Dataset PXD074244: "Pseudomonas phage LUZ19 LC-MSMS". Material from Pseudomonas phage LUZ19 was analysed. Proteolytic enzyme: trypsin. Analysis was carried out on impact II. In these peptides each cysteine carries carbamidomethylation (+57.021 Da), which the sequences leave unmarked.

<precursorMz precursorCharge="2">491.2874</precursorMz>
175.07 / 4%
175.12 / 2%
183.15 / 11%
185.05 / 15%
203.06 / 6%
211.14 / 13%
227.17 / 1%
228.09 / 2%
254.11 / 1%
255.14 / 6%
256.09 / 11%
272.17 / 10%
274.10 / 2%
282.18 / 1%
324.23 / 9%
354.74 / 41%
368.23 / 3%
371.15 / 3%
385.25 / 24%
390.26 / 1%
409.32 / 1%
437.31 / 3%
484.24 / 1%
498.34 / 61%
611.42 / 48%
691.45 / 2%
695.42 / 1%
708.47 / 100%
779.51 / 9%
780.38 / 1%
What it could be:
#1 DSAPLILPR: 99%
PTMs: none | Molecular formula: C44H76N12O13 | Theoretical neutral mass: 980.5655 Da | Error: -5.3 ppm | Matched intensity: 92% | Backbone bonds with an ion: 7 of 8 | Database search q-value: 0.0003 | Protein: Internal virion protein (gp36, A9J7C3) | Position in protein: 617-625 | Taxon: Pseudomonas phage
Ions assigned:
175.07 → a2
175.12 → y1
185.05 → b2-H2O
203.06 → b2
255.14 → y2-NH3
256.09 → b3-H2O
272.17 → y2
274.10 → b3
282.18 → internal-APL
324.23 → internal-PLI
354.74 → y6++
368.23 → y3-NH3
371.15 → b4
385.25 → y3
390.26 → y7++
437.31 → internal-PLIL
484.24 → b5
498.34 → y4
611.42 → y5
691.45 → y6-NH3
708.47 → y6
779.51 → y7